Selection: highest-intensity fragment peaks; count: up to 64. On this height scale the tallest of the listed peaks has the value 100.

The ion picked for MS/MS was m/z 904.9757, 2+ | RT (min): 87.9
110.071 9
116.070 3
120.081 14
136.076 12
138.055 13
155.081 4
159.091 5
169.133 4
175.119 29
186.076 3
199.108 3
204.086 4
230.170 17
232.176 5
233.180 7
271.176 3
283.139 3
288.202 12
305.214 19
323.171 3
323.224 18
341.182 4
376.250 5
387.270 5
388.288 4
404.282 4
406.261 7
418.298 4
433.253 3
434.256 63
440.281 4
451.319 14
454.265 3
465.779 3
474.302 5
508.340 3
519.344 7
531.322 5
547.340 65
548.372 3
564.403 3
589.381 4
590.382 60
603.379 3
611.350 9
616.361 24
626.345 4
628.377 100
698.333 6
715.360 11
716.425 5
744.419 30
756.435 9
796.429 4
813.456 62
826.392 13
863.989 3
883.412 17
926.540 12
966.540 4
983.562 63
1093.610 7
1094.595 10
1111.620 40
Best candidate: [+304.2071]-ELC[+47.9847]QGLGQPGSVLR
Reliability: good, 90%
Calculated monoisotopic mass: 1807.9423 Da | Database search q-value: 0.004 | Species: Homo sapiens | Stretches of unproven order: none
Labelled peaks:
int(PG)	155.08
y1	175.12
y2-17	271.18
int(GQP)	283.14
y2	288.20
tag ion	305.21
int(PGSV)	341.18
y3	387.27
a1	406.26
b1	434.26
int(PGSVL)	454.27
y4	474.30
a2	519.34
y5	531.32
b2	547.34
y6-17	611.35
y6	628.38
b3	698.33
y7	756.44
y8-17	796.43
y8	813.46
b4	826.39
b5	883.41
y9	926.54
y10-17	966.54
y10	983.56
y11-18	1093.61
y11-17	1094.60
y11	1111.62

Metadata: Taxonomy: Homo sapiens. Protease: trypsin. Mass spectrometer Orbitrap Exploris 480, fragmentation HCD.